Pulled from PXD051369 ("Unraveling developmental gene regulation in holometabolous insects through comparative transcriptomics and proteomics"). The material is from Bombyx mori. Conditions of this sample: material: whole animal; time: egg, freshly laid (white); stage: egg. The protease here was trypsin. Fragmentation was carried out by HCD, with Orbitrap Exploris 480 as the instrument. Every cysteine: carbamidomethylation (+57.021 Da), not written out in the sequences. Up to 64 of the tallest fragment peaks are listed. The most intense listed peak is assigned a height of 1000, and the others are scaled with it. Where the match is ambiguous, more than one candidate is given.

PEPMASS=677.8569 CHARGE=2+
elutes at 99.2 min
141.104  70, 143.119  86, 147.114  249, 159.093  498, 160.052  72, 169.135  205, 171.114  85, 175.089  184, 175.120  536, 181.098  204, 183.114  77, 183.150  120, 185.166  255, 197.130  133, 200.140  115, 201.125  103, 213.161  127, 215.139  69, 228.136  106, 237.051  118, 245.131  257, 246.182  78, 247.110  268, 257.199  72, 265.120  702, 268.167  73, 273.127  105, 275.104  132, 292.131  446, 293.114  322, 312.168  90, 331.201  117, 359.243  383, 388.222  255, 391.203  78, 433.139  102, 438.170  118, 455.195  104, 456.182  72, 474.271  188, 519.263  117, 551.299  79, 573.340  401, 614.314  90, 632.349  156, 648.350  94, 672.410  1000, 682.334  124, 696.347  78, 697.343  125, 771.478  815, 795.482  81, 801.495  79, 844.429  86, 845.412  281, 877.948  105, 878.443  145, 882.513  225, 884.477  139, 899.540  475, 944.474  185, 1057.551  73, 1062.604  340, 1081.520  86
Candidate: EYYQVVVDALR
Estimated probability: 0.99
PTMs: none; Matched intensity: 51%; Backbone bonds with an ion: 8 of 10; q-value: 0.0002; Taxon: Bombyx mori; Order not fixed by the main ion series: E1-Y2, A9-L10
Labelled peaks: 175.12 [y1]; 200.14 [internal-QV-28]; 228.14 [internal-QV]; 265.12 [a2]; 275.10 [b2-18]; 292.13 [internal-YQ]; 293.11 [b2]; 359.24 [y3]; 391.20 [internal-YQV]; 438.17 [b3-18]; 455.20 [internal-YYQ]; 456.18 [b3]; 474.27 [y4]; 573.34 [y5]; 672.41 [y6]; 771.48 [y7]; 882.51 [y8-17]; 899.54 [y8]; 1062.60 [y9]